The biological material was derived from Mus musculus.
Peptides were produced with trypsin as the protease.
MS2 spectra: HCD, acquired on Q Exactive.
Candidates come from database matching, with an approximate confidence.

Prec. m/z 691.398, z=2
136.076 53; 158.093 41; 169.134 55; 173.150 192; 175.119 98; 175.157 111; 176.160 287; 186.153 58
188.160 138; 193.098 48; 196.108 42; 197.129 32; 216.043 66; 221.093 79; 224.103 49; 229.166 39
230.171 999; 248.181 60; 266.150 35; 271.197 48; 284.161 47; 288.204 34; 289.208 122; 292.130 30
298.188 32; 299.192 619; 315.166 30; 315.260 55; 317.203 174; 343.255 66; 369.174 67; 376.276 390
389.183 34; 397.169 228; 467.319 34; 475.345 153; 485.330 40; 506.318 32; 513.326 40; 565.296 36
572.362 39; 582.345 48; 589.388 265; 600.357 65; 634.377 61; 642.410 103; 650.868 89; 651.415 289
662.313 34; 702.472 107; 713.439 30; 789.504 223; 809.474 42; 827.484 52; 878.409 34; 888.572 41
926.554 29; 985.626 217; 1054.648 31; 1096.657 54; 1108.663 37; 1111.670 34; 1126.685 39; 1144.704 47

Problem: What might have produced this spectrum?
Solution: (tmt)-S(ph)PVSINVK(tmt) (confidence 0.99)

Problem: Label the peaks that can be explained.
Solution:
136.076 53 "?"; 158.093 41 "?"; 169.134 55 "?"; 173.150 192 "?"; 175.119 98 "?"; 175.157 111 "?"; 176.160 287 "?"; 186.153 58 "?"
188.160 138 "?"; 193.098 48 "?"; 196.108 42 "?"; 197.129 32 "?"; 216.043 66 "?"; 221.093 79 "?"; 224.103 49 "?"; 229.166 39 "?"
230.171 999 "whole tag"; 248.181 60 "?"; 266.150 35 "int PVS-H2O"; 271.197 48 "?"; 284.161 47 "int PVS"; 288.204 34 "?"; 289.208 122 "?"; 292.130 30 "?"
298.188 32 "?"; 299.192 619 "?"; 315.166 30 "int SIN"; 315.260 55 "?"; 317.203 174 "?"; 343.255 66 "?"; 369.174 67 "a1"; 376.276 390 "y1"
389.183 34 "?"; 397.169 228 "b1"; 467.319 34 "?"; 475.345 153 "y2"; 485.330 40 "?"; 506.318 32 "?"; 513.326 40 "?"; 565.296 36 "a3"
572.362 39 "y3-NH3"; 582.345 48 "b4-H3PO4"; 589.388 265 "y3"; 600.357 65 "?"; 634.377 61 "?"; 642.410 103 "prec-H3PO4++"; 650.868 89 "?"; 651.415 289 "?"
662.313 34 "b4-H2O"; 702.472 107 "y4"; 713.439 30 "?"; 789.504 223 "y5"; 809.474 42 "b6-H3PO4"; 827.484 52 "?"; 878.409 34 "?"; 888.572 41 "y6"
926.554 29 "?"; 985.626 217 "y7"; 1054.648 31 "?"; 1096.657 54 "?"; 1108.663 37 "?"; 1111.670 34 "?"; 1126.685 39 "?"; 1144.704 47 "?"

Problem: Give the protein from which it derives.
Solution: Cyclin-L1 (Ccnl1, Q52KE7), residues 358 to 365.

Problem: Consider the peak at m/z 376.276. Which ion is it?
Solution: You are looking at y1 at m/z 376.276, which corresponds to the last residue (K), charge 1+.

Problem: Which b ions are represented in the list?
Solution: b1.